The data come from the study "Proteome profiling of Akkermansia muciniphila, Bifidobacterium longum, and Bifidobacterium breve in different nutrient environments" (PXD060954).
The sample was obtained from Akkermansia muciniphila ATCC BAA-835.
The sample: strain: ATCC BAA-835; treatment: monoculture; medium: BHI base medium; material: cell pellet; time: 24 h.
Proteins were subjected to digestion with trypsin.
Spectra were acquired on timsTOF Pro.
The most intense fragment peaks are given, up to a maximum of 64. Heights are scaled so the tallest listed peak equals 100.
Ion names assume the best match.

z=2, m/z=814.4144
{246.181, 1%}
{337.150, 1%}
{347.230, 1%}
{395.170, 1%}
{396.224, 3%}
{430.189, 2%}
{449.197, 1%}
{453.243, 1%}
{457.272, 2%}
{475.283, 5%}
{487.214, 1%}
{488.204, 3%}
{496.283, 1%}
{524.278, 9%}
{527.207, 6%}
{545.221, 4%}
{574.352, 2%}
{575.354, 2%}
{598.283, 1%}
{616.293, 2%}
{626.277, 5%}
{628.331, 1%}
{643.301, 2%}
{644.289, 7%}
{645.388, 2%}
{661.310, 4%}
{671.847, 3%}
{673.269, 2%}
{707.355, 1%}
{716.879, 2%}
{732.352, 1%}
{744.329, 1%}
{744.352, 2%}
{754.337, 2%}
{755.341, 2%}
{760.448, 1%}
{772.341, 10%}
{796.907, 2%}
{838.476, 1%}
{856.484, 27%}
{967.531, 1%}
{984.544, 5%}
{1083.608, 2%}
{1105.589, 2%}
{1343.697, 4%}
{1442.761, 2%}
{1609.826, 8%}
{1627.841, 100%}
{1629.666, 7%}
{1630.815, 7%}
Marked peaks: {"y2 +VK": 246.181, "y3 +T": 347.230, "y4 +Q": 475.283, "y5 +V": 574.352, "y6 +A": 645.388, "y8 +PN": 856.484, "y9 +Q": 984.544, "y10 +V": 1083.608, "y12++ +GD": 628.331, "y13++ +S": 671.847, "b5": 430.189, "b6 +D": 545.221, "b7 +V": 644.289, "b8 +Q": 772.341, "y4-H2O": 457.272, "y8-H2O": 838.476, "b6-H2O": 527.207, "b7-H2O": 626.277, "b8-H2O": 754.337, "a7": 616.293, "a8": 744.352}
Sequences that fit:
- EGVSGDVQPNAVQTVK | 99%
PTMs: none
Chemical formula: C68H114N20O26
Mass error: -4.3 ppm
Share of listed intensity explained: 35%
Protein: Sulfatase (Amuc_0953, B2UQQ0)
Position in protein: 1137-1152
Residues whose order the peaks leave open: E1-V3, P9-N10, V15-K16